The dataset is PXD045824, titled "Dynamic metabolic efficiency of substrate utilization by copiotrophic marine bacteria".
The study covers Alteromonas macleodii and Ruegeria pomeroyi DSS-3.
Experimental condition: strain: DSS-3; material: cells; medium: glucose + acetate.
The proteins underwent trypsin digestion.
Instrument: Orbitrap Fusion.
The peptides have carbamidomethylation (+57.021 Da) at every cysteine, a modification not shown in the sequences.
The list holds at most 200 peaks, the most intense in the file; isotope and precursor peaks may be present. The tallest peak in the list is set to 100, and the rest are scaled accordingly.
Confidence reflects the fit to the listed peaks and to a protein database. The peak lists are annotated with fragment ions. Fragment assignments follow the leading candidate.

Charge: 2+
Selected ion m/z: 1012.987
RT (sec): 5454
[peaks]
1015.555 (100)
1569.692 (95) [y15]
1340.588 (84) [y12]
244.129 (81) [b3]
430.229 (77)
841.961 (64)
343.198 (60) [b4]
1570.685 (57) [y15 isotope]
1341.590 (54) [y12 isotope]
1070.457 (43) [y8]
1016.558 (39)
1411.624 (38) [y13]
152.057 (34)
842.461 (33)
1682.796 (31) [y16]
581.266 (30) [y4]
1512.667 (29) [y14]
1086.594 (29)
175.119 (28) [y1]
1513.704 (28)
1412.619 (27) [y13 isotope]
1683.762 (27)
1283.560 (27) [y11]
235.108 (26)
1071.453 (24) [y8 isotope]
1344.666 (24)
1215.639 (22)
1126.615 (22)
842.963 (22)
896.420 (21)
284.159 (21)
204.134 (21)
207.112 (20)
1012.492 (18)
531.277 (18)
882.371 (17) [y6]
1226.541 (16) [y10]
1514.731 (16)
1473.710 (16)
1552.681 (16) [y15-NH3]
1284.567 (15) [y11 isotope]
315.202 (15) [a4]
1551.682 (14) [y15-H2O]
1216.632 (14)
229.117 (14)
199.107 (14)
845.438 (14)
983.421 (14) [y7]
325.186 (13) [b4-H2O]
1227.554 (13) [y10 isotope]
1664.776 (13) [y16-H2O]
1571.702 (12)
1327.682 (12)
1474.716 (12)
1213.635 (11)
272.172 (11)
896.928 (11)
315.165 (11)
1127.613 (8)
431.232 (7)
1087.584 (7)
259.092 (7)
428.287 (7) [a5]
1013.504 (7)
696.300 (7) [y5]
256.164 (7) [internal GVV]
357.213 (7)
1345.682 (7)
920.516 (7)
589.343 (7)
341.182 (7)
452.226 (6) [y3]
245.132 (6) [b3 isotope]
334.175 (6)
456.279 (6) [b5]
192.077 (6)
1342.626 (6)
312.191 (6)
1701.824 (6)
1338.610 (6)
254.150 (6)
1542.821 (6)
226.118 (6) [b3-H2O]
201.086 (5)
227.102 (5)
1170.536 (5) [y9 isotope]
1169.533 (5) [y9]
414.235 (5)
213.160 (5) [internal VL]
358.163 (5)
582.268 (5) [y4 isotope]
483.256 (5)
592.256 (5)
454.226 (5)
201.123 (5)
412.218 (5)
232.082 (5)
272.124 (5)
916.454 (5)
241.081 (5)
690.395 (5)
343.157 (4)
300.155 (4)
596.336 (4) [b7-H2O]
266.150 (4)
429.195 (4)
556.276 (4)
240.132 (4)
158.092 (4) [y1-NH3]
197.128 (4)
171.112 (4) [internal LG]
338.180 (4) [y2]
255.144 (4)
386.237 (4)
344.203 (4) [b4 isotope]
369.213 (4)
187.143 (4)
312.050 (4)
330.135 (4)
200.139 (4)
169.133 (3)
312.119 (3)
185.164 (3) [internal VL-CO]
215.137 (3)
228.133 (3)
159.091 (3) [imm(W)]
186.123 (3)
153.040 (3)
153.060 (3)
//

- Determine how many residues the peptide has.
  Peptide length = 20 residues.

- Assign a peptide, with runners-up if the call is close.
  SGVVLGTAGGGVSTWDENYR [confident]

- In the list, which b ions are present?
  b3, b4 and b5.